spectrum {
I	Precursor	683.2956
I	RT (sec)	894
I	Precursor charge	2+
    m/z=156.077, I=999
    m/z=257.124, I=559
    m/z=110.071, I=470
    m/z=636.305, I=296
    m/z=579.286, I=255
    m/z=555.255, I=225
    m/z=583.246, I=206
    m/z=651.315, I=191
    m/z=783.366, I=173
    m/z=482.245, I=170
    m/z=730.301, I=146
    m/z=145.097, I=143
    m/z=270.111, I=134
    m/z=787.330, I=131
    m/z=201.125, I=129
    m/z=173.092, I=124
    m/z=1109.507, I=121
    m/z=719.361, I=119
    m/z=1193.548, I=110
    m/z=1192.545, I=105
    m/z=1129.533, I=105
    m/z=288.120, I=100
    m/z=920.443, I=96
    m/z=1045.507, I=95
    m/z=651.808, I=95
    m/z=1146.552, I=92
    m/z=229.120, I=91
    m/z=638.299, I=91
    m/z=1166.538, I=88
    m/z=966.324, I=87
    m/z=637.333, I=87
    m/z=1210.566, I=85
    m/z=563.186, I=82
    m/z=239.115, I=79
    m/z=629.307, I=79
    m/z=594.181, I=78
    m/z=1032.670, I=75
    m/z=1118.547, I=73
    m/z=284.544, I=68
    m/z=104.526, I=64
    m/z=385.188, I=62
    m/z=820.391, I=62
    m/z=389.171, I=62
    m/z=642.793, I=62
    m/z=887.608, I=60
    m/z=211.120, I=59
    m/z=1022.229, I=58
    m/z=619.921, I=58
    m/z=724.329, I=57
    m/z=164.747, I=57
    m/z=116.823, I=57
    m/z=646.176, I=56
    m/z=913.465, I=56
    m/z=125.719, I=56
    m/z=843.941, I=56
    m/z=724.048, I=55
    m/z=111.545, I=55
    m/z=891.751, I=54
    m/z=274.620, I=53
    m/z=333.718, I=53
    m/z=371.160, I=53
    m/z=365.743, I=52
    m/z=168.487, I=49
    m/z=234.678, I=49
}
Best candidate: ATDTGHM(+15.99)GPPQTH
Reliability: secure
Molecular formula: C55H84N18O21S
Theoretical neutral mass: 1364.5779 Da
Explained intensity: 50%
Bonds covered: 10 of 12
Protein match: Protein prune homolog 2 (PRUNE2, Q8WUY3)
Peak annotations:
ion	m/z
imm. H	110.071
a2	145.097
y1	156.077
b2	173.092
y2-H2O	239.115
y2	257.124
b3-H2O	270.111
b3	288.120
b4-H2O	371.160
y3	385.188
b4	389.171
y4	482.245
a6	555.255
y5	579.286
b6	583.246
y6	636.305

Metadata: Sampled organism(s): Homo sapiens. Fragmentation | HCD.